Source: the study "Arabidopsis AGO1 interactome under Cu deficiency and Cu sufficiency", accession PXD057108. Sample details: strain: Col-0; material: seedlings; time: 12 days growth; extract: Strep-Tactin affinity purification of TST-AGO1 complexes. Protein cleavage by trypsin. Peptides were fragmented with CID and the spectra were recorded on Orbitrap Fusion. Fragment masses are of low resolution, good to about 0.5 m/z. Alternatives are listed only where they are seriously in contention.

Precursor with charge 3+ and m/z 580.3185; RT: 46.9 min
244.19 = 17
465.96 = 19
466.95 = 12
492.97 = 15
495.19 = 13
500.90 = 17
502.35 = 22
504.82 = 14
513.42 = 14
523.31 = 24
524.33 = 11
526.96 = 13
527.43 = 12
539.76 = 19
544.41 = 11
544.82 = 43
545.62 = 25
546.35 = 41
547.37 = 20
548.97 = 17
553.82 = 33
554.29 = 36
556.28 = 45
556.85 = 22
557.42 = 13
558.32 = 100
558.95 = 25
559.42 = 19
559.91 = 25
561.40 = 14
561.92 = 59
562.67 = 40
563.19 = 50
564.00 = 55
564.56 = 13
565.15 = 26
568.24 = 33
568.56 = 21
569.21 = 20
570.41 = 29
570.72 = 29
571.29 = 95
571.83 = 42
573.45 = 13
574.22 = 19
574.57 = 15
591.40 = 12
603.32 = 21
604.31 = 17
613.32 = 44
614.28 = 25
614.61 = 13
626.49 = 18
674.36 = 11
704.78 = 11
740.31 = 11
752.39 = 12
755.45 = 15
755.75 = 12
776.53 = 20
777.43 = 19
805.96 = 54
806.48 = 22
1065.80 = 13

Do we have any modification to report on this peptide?
None.

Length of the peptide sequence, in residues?
Number of residues: 15.

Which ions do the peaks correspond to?
244.19 -> y2 +PK; 513.42 -> y5 +LGV; 626.49 -> y6 +I; 755.45 -> y7 +E; 1065.80 -> y9 +FY; 704.78 -> y12^2 +NTK; 805.96 -> y14^2 +SD; 546.35 -> b5; 674.36 -> b6 +K; 492.97 -> b8^2 +FY; 574.57 -> p-18^3; 547.37 -> b5 M+1

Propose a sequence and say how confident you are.
- KSDNTKFYEILGVPK (very high)

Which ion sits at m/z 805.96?
It is y14^2 at m/z 805.96: the last 14 residues (SDNTKFYEILGVPK), charge 2+.

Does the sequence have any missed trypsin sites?
2 missed: after K1 and K6.